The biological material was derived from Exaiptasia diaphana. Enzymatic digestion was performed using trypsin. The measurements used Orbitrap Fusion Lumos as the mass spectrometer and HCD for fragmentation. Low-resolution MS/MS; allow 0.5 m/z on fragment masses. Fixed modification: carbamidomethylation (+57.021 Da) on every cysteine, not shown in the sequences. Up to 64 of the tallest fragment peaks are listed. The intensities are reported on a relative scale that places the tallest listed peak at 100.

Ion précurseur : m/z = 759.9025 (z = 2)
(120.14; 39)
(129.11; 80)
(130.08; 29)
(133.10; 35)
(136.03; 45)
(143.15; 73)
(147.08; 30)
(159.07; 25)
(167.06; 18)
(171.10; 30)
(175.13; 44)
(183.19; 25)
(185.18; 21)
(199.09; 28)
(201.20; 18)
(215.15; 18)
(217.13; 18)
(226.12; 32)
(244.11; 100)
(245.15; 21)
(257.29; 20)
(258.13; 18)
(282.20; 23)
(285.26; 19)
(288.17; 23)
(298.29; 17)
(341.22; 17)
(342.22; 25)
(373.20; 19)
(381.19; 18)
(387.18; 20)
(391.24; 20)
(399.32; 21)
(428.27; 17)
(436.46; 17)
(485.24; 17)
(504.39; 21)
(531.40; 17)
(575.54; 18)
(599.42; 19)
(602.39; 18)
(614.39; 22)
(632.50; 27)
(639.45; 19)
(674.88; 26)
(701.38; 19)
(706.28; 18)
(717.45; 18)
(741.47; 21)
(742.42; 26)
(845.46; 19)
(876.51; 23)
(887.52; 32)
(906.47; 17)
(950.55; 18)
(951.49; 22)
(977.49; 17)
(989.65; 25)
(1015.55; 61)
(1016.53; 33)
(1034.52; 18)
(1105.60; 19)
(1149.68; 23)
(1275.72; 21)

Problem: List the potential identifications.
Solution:
* GIAGACLEDKLFPK - 99%

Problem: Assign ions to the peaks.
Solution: imm. F = 120.14, y_1-H2O = 129.11, a_2 = 143.15, y_1 = 147.08, b_2 = 171.10, y_2 = 244.11, a_5 = 342.22, y_3-H2O = 373.20, y_3 = 391.24, y_4 = 504.39, y_9++ = 575.54, y_5-H2O = 614.39, y_5 = 632.50, y_11++ = 639.45, y_12++ = 674.88, y_7 = 876.51, b_9 = 887.52, y_8 = 989.65, b_10 = 1015.55, b_10 iso1 = 1016.53, y_9 = 1149.68, b_12 = 1275.72

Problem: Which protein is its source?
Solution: phosphoenolpyruvate mutase (A0A913Y5X4), residues 132 to 145.

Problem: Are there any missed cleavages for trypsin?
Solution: No cut occurred after K10, so the count is 1.

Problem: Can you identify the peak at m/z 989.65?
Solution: The peak at m/z 989.65 is y_8: the last 8 residues (LEDKLFPK), charge 1+.

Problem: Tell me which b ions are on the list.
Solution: b2, b9, b10 and b12.